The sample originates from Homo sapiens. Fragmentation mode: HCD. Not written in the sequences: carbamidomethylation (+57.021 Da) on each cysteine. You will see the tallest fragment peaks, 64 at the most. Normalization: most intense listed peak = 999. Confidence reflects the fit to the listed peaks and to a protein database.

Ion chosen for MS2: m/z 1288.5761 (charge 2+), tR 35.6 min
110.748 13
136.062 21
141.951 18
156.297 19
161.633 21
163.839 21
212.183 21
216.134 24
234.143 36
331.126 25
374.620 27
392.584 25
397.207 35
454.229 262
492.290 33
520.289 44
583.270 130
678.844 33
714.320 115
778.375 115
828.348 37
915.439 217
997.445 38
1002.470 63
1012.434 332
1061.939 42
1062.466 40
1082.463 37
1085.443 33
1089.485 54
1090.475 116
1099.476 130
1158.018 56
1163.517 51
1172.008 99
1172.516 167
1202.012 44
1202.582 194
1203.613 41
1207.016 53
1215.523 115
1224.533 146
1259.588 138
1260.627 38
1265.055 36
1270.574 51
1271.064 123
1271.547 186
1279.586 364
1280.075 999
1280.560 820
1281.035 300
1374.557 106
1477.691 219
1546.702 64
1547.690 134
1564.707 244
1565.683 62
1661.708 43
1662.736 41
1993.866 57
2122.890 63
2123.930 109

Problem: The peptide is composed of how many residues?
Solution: The peptide has 24 residues.

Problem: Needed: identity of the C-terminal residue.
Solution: Residue: lysine (K).

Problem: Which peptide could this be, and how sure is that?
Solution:
1. RSYIGSNHSSLGSMSPSNMEGYSK	0.99

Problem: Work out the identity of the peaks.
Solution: 216.134: y2-H2O | 234.143: y2 | 397.207: y3 | 454.229: y4 | 492.290: a4 | 520.289: b4 | 583.270: y5 | 714.320: y6 | 778.375: b7 | 828.348: y7 | 915.439: b8 | 997.445: b19^2 | 1002.470: b9 | 1012.434: y9 | 1090.475: b21^2 | 1099.476: y10 | 1158.018: y22-H2O^2 | 1172.008: b22^2 | 1172.516: b22^2 M+1 | 1202.012: y23-NH3^2 | 1202.582: b11 | 1207.016: b23-NH3^2 | 1215.523: b23^2 | 1259.588: b12 | 1279.586: p-H2O^2 | 1280.075: p-NH3^2 | 1374.557: y13 | 1477.691: b14 | 1546.702: b15-H2O | 1547.690: b15-NH3 | 1564.707: b15 | 1661.708: y16 | 1993.866: b19 | 2122.890: b20